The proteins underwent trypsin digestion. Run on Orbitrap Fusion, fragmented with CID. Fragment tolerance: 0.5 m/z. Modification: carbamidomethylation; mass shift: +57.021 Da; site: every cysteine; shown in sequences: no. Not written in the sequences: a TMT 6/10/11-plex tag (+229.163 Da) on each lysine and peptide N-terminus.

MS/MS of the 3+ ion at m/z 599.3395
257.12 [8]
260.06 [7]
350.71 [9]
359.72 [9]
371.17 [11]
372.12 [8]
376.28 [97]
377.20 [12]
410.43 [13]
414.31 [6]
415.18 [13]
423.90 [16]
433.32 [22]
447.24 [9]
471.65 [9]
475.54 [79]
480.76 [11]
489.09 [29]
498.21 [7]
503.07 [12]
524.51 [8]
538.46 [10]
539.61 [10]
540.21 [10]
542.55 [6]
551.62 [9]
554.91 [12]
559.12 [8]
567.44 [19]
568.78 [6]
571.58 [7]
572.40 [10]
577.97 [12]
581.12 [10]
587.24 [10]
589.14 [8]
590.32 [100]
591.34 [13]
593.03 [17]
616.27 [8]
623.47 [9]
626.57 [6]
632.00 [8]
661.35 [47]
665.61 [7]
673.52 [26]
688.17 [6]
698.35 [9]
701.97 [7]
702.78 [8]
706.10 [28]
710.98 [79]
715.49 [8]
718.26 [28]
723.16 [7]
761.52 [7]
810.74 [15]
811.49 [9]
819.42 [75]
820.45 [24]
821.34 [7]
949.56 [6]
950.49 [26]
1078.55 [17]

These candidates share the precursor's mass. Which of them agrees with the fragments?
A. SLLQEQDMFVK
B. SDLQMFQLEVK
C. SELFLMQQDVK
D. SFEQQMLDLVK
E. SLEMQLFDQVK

The answer is C. Matched b and y ions: 3 for A, 5 for B, 12 for C, 4 for D and 7 for E.

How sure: 99%
Peaks accounted for: 376.28 (y1); 590.32 (y3); 718.26 (y4); 359.72 (y4 2+); 423.90 (y5 2+); 489.09 (y6 2+); 819.42 (b5); 410.43 (b5 2+); 950.49 (b6); 1078.55 (b7); 540.21 (b7 2+); 661.35 (b9 2+); 710.98 (b10 2+); 701.97 (b10-H2O 2+); 475.54 (b6 2+ or y2); 377.20 (y1 iso1); 591.34 (y3 iso1); 820.45 (b5 iso1)